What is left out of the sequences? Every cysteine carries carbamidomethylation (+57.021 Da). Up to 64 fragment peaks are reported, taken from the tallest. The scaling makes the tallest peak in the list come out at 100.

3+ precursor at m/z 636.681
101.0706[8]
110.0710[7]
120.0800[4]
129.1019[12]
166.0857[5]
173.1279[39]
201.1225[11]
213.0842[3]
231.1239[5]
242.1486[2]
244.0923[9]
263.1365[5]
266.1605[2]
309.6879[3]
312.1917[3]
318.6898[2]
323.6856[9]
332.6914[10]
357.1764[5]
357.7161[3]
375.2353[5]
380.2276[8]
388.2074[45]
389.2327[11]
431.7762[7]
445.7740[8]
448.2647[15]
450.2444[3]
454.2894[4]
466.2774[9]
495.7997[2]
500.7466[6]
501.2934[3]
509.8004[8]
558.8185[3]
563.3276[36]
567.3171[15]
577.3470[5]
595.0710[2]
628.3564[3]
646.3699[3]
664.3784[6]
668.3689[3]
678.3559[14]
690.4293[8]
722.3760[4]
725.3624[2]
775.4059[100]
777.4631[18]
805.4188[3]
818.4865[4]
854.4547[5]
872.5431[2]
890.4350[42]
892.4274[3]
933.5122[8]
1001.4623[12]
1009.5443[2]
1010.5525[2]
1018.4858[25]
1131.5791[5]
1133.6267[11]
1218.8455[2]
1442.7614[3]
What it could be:
* TVKHPTLLQDPDLRQF	99%
Matched intensity: 83% | Bond coverage: 11 of 15 | Protein's organism: Homo sapiens
Peak annotations:
101.0706 → imm Q
110.0710 → imm H
120.0800 → imm F
166.0857 → y1+
173.1279 → a2+
201.1225 → b2+
213.0842 → int(DP)
242.1486 → int(LQ)
244.0923 → int(QD)
266.1605 → int(KH)
312.1917 → b3-NH3+
323.6856 → b6-H2O++
332.6914 → b6++
357.1764 → int(LQD)
380.2276 → b7-H2O++
388.2074 → y6++
389.2327 → b7++
445.7740 → b8++
448.2647 → b4-H2O+
450.2444 → y3+
466.2774 → b4+
500.7466 → y8-H2O++
501.2934 → b9-NH3++
509.8004 → b9++
563.3276 → b5+
567.3171 → b10++
646.3699 → b6-H2O+
664.3784 → b6+
678.3559 → y5+
775.4059 → y6+
777.4631 → b7+
854.4547 → y14++
890.4350 → y7+
1001.4623 → y8-NH3+
1018.4858 → y8+
1131.5791 → y9+
1133.6267 → b10+
1442.7614 → y12+

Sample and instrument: Organism: Homo sapiens. Fragmentation method: HCD.